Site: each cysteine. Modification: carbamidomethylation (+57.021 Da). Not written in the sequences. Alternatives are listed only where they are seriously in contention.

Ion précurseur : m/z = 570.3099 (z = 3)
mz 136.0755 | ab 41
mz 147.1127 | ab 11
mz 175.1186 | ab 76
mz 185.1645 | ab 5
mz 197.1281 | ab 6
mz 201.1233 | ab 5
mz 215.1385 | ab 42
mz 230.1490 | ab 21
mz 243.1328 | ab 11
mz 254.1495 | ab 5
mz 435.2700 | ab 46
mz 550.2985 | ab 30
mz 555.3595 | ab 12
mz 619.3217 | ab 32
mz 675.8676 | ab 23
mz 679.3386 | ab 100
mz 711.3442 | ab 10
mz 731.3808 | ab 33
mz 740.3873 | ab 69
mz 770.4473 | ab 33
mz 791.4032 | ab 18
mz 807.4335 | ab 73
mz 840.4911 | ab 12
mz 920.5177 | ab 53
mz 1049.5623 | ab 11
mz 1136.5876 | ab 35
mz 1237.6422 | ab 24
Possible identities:
#1 TKELTSELKEN(deam)FIR [almost certain]
Formula: C75H125N19O26
Calculated mass: 1707.9043 Da
Error: +2.1 ppm
Matched intensity: 82%
Bonds covered: 11 of 13
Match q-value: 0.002
Protein match: Neutrophil gelatinase-associated lipocalin (LCN2, P80188)
Position in protein: 161-174
Observed mass: 1707.908 Da
Order not fixed by the main ion series: T1-K2, F12-I13
What each peak is: [(175.12, "y1"), (435.27, "y3"), (550.30, "y4"), (679.34, "y5"), (807.43, "y6"), (920.52, "y7"), (1049.56, "y8"), (1136.59, "y9"), (1237.64, "y10"), (619.32, "y10²⁺"), (675.87, "y11²⁺"), (740.39, "y12²⁺"), (230.15, "b2"), (731.38, "y12-H2O²⁺"), (197.13, "internal LT-H2O"), (215.14, "internal LT"), (243.13, "internal EL")]

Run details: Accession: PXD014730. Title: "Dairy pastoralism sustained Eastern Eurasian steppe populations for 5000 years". Sample from Homo sapiens. Conditions of this sample: material: dental calculus; extract: demineralized, SP3 protein extraction. Peptides were produced with trypsin as the protease. Acquisition instrument: Q Exactive.